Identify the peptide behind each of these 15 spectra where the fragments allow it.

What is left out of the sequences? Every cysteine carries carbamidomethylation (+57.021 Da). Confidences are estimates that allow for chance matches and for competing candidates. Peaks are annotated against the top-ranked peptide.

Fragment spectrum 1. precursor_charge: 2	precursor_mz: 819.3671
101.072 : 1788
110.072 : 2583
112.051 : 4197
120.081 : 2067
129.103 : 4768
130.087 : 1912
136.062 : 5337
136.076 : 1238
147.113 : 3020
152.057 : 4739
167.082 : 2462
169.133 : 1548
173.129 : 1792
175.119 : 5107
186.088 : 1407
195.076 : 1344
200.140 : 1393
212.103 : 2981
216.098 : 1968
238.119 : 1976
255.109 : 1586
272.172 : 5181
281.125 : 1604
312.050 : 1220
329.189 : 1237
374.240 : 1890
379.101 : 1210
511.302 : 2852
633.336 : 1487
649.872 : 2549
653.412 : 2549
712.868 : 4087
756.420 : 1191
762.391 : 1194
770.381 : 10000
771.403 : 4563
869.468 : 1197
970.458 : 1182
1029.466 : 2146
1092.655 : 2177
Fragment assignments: 175.119 y1, 272.172 y2, 511.302 y5-H3PO4, 712.868 y15-H3PO4^2, 770.381 parent-H3PO4^2, 1029.466 b11
Top hit: DGGGIRDSGVDVAS[Phospho]PR (0.90)
Modified residues: phosphorylation on S14 | Matched intensity: 28%

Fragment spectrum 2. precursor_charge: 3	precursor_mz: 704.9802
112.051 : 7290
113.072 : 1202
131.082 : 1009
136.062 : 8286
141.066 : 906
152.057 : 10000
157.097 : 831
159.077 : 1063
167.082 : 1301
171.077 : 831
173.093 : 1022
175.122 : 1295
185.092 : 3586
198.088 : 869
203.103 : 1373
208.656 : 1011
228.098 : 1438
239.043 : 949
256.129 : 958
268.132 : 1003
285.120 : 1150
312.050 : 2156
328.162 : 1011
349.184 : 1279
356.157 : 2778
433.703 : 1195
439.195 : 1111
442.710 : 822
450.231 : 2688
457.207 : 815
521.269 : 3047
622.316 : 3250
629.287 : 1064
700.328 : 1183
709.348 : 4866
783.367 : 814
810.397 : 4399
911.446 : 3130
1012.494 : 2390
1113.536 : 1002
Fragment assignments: 131.082 a2, 141.066 b2-H2O, 159.077 b2, 173.093 AT internal, 175.122 y1, 185.092 TT-H2O internal, 203.103 TT internal, 228.098 b3-H3PO4, 239.043 AS[Phospho] internal, 285.120 b4-H3PO4, 349.184 y3, 356.157 b5-H3PO4, 450.231 y4, 457.207 b6-H3PO4, 521.269 y5, 622.316 y6, 629.287 b8-H3PO4, 700.328 b9-H3PO4, 709.348 y7, 810.397 y8, 911.446 y9, 1012.494 y10, 1113.536 y11
Top hit: SAS[Phospho]GATTAATTTTTTSTATSSR (0.45); or S[Phospho]ASGATTAATTTTTTSTATSSR (0.25); or SASGATT[Phospho]AATTTTTTSTATSSR (0.10); or SASGAT[Phospho]TAATTTTTTSTATSSR (0.10)
Too few site-determining ions to place the modification firmly.

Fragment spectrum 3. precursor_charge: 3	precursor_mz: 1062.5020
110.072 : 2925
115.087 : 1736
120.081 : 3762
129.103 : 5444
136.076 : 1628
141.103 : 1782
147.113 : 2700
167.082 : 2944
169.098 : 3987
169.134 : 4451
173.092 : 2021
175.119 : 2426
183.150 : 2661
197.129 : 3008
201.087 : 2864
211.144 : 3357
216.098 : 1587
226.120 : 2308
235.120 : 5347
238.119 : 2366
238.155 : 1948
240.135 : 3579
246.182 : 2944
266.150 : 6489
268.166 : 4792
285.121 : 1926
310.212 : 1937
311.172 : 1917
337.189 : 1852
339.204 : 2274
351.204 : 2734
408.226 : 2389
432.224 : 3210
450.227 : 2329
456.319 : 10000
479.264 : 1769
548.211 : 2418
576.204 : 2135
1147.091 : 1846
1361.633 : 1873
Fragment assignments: 110.072 Imm-H, 120.081 Imm-F, 129.103 y1-H2O, 147.113 y1, 173.092 a2, 201.087 b2, 1147.091 y21^2, 1361.633 y12
Top hit: AESQS[Phospho]PAAAPAATTKPHKPDQDAFNENLAK (0.55); or AES[Phospho]QSPAAAPAATTKPHKPDQDAFNENLAK (0.05)
Too few site-determining ions to place the modification firmly.

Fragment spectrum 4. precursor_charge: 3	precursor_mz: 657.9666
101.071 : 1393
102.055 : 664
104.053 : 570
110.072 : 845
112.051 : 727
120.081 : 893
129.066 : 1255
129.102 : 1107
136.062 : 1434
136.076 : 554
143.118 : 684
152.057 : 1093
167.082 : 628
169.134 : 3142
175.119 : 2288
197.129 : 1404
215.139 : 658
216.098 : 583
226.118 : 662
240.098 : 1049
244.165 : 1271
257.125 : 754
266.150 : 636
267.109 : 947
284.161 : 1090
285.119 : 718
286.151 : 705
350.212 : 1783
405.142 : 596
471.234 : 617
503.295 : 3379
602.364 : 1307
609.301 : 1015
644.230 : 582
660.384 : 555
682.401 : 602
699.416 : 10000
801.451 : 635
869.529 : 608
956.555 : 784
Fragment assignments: 101.071 Imm-Q, 102.055 Imm-E, 104.053 Imm-M, 169.134 PV-CO internal, 175.119 y1, 197.129 PV internal, 216.098 QS internal, 257.125 QQ internal, 266.150 PVS-H2O internal, 284.161 PVS internal, 286.151 y2-NH3, 350.212 y6^2, 405.142 b4-H3PO4, 503.295 y4, 602.364 y5, 699.416 y6, 869.529 y8, 956.555 y9
Top hit: SS[Phospho]TM[Oxidation]EQQQSGIPVSIQR (0.35); or S[Phospho]STM[Oxidation]EQQQSGIPVSIQR (0.30); or SST[Phospho]M[Oxidation]EQQQSGIPVSIQR (0.20)
Too few site-determining ions to place the modification firmly.

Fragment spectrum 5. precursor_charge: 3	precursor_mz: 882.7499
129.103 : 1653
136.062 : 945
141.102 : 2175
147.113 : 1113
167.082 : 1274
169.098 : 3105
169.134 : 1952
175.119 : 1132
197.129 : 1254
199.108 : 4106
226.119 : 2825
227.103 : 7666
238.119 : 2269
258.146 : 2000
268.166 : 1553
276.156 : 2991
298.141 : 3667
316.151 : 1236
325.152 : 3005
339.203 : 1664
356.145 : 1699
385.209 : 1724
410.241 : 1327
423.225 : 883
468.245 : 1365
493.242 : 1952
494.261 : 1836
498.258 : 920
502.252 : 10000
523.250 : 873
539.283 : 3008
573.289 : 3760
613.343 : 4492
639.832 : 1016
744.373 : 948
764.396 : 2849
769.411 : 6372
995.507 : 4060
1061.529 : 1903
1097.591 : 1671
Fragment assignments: 129.103 y1-H2O, 141.102 a2, 147.113 y1, 169.098 b2, 169.134 PV-CO internal, 197.129 PV internal, 199.108 EP-CO internal, 226.119 PQ internal, 227.103 EP internal, 258.146 y2-H2O, 268.166 PVA internal, 276.156 y2, 298.141 PEA internal, 339.203 PLQ internal, 356.145 PEE internal, 385.209 y7^2, 410.241 b4, 423.225 PEPV internal, 468.245 PLQE internal, 494.261 PEPVA internal, 498.258 y9^2, 502.252 y4, 523.250 PQPEA internal, 539.283 b5, 573.289 y5, 744.373 y15-H3PO4^2, 764.396 b7, 769.411 y7, 995.507 y9, 1061.529 b10
Top hit: APLQEPQPEAPSAS[Phospho]PAPEPVAPEEK (0.75); or APLQEPQPEAPS[Phospho]ASPAPEPVAPEEK (0.10)
Too few site-determining ions to place the modification firmly.

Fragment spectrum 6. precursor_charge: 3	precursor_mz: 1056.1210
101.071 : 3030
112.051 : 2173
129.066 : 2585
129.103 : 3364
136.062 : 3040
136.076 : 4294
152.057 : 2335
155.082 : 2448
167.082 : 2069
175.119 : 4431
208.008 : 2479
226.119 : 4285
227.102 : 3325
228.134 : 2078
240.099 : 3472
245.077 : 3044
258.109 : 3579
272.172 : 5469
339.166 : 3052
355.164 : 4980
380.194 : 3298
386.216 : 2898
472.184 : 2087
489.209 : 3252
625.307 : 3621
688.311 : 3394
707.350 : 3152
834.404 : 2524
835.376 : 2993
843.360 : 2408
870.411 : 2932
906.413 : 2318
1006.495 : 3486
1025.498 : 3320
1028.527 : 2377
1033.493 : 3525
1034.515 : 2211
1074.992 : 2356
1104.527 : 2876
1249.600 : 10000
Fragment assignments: 101.071 Imm-Q, 136.076 Imm-Y, 175.119 y1, 226.119 APG internal, 240.099 b2, 272.172 y2, 355.164 PEQ internal, 380.194 PGPQ internal, 386.216 y3, 489.209 PGYGN internal, 625.307 y11^2, 688.311 b7-H3PO4, 707.350 y6, 835.376 b8-H3PO4, 870.411 y7, 906.413 b9-H3PO4, 1249.600 y11
Top hit: [Gln->pyro-Glu]-QQS[Phospho]PGPQFAAPGYGNPEQPGPQYSAYNPR (0.70); or [Gln->pyro-Glu]-QQSPGPQFAAPGY[Phospho]GNPEQPGPQYSAYNPR (0.20)
Too few site-determining ions to place the modification firmly.

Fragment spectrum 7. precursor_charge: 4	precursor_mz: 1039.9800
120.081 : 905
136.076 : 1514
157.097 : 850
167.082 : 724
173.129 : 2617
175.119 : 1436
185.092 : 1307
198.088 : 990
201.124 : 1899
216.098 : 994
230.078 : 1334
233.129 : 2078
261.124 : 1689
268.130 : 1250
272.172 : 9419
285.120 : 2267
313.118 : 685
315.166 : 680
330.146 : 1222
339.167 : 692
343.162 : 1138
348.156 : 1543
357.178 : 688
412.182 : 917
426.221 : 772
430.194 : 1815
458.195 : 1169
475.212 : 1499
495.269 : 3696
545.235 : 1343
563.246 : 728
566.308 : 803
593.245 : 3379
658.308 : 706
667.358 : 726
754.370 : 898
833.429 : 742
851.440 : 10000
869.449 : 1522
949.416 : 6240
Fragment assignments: 120.081 Imm-F, 136.076 Imm-Y, 157.097 SP-CO internal, 167.082 SP-H2O internal, 173.129 a2, 175.119 y1, 185.092 SP internal, 198.088 SQ-H2O internal, 201.124 b2, 216.098 SQ internal, 230.078 ND internal, 233.129 PY-CO internal, 261.124 PY internal, 272.172 y2, 315.166 b3, 330.146 SPY-H2O internal, 343.162 LND internal, 348.156 SPY internal, 357.178 PSTA internal, 412.182 b4-H2O, 426.221 y9-H3PO4^2, 430.194 b4, 475.212 y9^2, 495.269 y5-H3PO4, 563.246 PYSQS internal, 566.308 y6-H3PO4, 593.245 y5, 658.308 b6, 667.358 y7-H3PO4, 851.440 y9-H3PO4, 949.416 y9
Top hit: SLNDLDGGIGGFGFTGQHNPIAYNSPYSQSIPSTAPGS[Phospho]PR (0.90)
Modified residues: phosphorylation on S38 | Matched intensity: 86%

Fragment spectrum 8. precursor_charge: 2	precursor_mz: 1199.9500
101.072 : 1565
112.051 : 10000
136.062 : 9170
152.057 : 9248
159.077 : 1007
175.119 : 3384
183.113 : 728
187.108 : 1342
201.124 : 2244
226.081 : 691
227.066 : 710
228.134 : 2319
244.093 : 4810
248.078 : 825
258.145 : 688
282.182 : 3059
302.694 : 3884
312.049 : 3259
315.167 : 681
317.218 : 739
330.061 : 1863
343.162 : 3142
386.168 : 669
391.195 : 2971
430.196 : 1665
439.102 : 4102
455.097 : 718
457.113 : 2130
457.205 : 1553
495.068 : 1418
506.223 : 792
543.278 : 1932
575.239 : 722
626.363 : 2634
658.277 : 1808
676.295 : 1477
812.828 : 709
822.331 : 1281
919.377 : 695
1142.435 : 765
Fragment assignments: 101.072 Imm-Q, 175.119 y1, 183.113 b2-H2O, 201.124 b2, 282.182 b3-H2O, 391.195 y3, 506.223 y4, 543.278 b5, 575.239 y5-H3PO4, 676.295 y6-H3PO4, 919.377 y8-H3PO4
Top hit: ISVQDPSSNATS[Phospho]DNETS[Phospho]DSER (0.30); or ISVQDPS[Phospho]SNATSDNETS[Phospho]DSER (0.15); or ISVQDPSS[Phospho]NATSDNETS[Phospho]DSER (0.15); or ISVQDPSSNAT[Phospho]SDNETS[Phospho]DSER (0.15)
Too few site-determining ions to place the modification firmly.

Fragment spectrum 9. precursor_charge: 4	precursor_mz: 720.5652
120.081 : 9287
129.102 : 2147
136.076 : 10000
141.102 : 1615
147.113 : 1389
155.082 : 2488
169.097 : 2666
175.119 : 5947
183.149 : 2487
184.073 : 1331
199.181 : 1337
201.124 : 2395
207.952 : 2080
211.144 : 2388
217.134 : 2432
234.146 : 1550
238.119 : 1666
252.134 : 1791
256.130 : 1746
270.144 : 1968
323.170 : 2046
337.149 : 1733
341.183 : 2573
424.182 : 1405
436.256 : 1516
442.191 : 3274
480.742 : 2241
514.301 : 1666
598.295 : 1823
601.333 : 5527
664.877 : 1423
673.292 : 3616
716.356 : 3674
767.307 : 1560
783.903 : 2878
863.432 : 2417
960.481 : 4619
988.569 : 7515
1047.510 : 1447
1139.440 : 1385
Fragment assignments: 120.081 Imm-F, 136.076 Imm-Y, 155.082 PG internal, 175.119 y1, 183.149 PL-CO internal, 211.144 PL internal, 238.119 PGT-H2O internal, 256.130 PGT internal, 442.191 PGTAD internal, 480.742 y8^2, 514.301 y4, 598.295 b5-H3PO4, 601.333 y5, 716.356 y6, 767.307 b6, 863.432 y7, 960.481 y8, 1047.510 y9, 1139.440 b10-H2O
Top hit: RTQT[Phospho]EATSDSYPGTADASPFDSPLER (0.45); or RT[Phospho]QTEATSDSYPGTADASPFDSPLER (0.40)
Too few site-determining ions to place the modification firmly.

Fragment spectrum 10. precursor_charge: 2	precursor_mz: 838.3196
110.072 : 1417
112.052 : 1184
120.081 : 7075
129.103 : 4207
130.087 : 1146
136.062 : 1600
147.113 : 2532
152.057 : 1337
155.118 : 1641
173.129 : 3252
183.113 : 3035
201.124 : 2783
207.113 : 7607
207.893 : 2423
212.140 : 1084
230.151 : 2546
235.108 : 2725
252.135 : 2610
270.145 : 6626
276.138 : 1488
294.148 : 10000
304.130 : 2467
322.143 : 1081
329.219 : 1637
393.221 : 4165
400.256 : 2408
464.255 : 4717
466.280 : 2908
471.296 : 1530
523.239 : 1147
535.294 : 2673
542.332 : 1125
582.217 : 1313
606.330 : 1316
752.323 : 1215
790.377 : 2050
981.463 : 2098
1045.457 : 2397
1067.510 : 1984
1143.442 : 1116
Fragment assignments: 120.081 Imm-F, 129.103 y1-H2O, 130.087 y1-NH3, 147.113 y1, 173.129 a2, 183.113 b2-H2O, 201.124 b2, 207.113 SF-CO internal, 230.151 y2-CH4SO, 235.108 SF internal, 270.145 b3-H2O, 276.138 y2-H2O, 294.148 y2, 304.130 SSF-H2O internal, 322.143 SSF internal, 329.219 y3-CH4SO, 393.221 y3, 400.256 y4-CH4SO, 464.255 y4, 471.296 y5-CH4SO, 535.294 y5, 542.332 y6-CH4SO, 606.330 y6, 790.377 y8-H3PO4, 1143.442 y11-H3PO4
Top hit: LSSFAS[Phospho]DDS[Phospho]AAAVM[Oxidation]K (0.85); or LSS[Phospho]FASDDS[Phospho]AAAVM[Oxidation]K (0.10)
Too few site-determining ions to place the modification firmly.
Modified residues: phosphorylation on S6, phosphorylation on S9 and oxidation on M14 | Matched intensity: 76%

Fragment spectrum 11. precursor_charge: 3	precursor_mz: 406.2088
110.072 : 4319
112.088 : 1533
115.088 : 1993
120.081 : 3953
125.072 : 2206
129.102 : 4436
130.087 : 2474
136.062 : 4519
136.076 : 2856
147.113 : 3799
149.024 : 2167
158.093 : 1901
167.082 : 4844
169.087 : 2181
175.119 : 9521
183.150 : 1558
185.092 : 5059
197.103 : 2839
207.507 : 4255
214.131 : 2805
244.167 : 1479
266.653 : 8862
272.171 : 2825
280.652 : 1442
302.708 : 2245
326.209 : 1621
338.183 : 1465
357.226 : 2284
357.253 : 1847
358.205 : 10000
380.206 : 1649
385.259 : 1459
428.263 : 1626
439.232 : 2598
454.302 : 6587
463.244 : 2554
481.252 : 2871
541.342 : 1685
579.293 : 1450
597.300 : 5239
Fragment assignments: 112.088 Imm-R-NH3, 129.102 y1-H2O, 130.087 y1-NH3, 147.113 y1, 197.103 b2-NH3, 214.131 b2, 357.253 y3, 380.206 b4-H2O, 454.302 y4, 481.252 b5-H3PO4, 541.342 y5
Top hit: GRPST[Phospho]PSPPLK (0.50); or GRPS[Phospho]TPSPPLK (0.40); or GRPSTPS[Phospho]PPLK (0.10)
Too few site-determining ions to place the modification firmly.

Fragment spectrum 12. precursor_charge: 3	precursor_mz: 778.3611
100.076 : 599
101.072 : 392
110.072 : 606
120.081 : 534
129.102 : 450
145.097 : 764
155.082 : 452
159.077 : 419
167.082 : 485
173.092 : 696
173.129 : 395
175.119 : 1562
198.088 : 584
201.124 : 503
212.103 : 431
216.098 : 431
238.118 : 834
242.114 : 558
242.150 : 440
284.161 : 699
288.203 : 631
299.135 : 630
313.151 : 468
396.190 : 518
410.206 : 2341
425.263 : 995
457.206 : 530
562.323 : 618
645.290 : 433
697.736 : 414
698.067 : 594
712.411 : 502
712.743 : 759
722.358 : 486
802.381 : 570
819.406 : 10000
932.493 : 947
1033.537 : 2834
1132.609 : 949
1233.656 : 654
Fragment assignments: 101.072 Imm-Q, 110.072 Imm-H, 145.097 a2, 155.082 b2-H2O, 159.077 GT internal, 173.092 b2, 173.129 TV-CO internal, 175.119 y1, 198.088 SQ-H2O internal, 201.124 TV internal, 216.098 SQ internal, 288.203 y2, 313.151 b4-H3PO4, 410.206 y6^2, 425.263 y3, 562.323 y4, 645.290 PCHHI internal, 722.358 y5, 802.381 y6-NH3, 819.406 y6, 932.493 y7, 1033.537 y8, 1132.609 y9, 1233.656 y10
Top hit: ATT[Phospho]GTGTGSASQTVTIPCHHIR (0.30); or ATTGTGTGS[Phospho]ASQTVTIPCHHIR (0.15); or ATTGT[Phospho]GTGSASQTVTIPCHHIR (0.15); or ATTGTGT[Phospho]GSASQTVTIPCHHIR (0.15)
Too few site-determining ions to place the modification firmly.

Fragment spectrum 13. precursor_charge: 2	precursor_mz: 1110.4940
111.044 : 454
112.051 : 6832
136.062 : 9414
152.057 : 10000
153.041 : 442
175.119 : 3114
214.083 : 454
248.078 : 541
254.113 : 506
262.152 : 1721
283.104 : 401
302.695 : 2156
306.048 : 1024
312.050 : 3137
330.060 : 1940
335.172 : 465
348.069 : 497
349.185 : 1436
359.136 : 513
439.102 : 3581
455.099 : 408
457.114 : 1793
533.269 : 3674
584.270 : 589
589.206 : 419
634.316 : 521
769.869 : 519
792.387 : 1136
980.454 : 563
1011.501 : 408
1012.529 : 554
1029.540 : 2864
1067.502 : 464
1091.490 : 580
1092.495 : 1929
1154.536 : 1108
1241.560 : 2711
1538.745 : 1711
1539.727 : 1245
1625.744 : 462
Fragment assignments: 175.119 y1, 214.083 b3-H2O, 262.152 y2, 349.185 y3, 533.269 y5, 584.270 b7-H3PO4, 634.316 y6, 769.869 y16^2, 792.387 y8, 980.454 y10, 1067.502 y11, 1154.536 y12, 1241.560 y13, 1538.745 y16, 1625.744 y17
Top hit: GSSVS[Phospho]PSPSISSSTSGTTPSSSR (0.65); or GSSVSPS[Phospho]PSISSSTSGTTPSSSR (0.10); or GSS[Phospho]VSPSPSISSSTSGTTPSSSR (0.10)
Too few site-determining ions to place the modification firmly.

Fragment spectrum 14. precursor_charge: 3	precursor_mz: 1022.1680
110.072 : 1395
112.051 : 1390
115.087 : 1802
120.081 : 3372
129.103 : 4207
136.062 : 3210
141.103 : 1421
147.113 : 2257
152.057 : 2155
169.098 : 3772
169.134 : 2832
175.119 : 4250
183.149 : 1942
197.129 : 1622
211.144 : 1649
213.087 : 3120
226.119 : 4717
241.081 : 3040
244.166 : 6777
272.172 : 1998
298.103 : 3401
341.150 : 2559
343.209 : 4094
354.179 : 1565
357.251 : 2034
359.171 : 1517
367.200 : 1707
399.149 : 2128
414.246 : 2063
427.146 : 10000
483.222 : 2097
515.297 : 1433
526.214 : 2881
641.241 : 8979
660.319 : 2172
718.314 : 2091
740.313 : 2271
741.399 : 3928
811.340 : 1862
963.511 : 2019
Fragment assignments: 175.119 y1, 343.209 y3, 359.171 b3, 414.246 y4, 515.297 y5, 718.314 y13^2
Top hit: WATIPDQAAPTPAIPVPQQSSS[Phospho]PETAPAR (0.60); or WATIPDQAAPTPAIPVPQQSS[Phospho]SPETAPAR (0.15); or WATIPDQAAPTPAIPVPQQS[Phospho]SSPETAPAR (0.15)
Too few site-determining ions to place the modification firmly.

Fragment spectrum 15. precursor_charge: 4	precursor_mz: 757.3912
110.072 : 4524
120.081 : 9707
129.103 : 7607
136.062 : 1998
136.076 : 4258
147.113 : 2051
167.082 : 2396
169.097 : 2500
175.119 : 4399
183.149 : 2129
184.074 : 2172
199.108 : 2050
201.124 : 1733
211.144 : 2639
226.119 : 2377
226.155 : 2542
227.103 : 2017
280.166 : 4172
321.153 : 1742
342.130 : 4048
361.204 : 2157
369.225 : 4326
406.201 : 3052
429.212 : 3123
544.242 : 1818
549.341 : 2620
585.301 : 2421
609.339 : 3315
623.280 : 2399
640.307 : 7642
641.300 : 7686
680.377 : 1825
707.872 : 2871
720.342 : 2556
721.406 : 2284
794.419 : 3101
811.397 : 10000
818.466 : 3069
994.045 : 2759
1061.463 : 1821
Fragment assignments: 175.119 y1, 369.225 y3, 406.201 y7^2, 585.301 y5, 680.377 b14-H3PO4^2, 811.397 y7
Top hit: T[Phospho]RVPSLPSSAGRPATATSVVSIPESEPPR (0.25); or TRVPS[Phospho]LPSSAGRPATATSVVSIPESEPPR (0.20); or TRVPSLPS[Phospho]SAGRPATATSVVSIPESEPPR (0.05); or TRVPSLPSS[Phospho]AGRPATATSVVSIPESEPPR (0.05)
Too few site-determining ions to place the modification firmly.

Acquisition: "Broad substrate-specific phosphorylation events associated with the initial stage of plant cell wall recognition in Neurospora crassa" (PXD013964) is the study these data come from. The sample originates from Neurospora crassa. The digestion used trypsin. Tandem mass spectra were obtained on Q Exactive.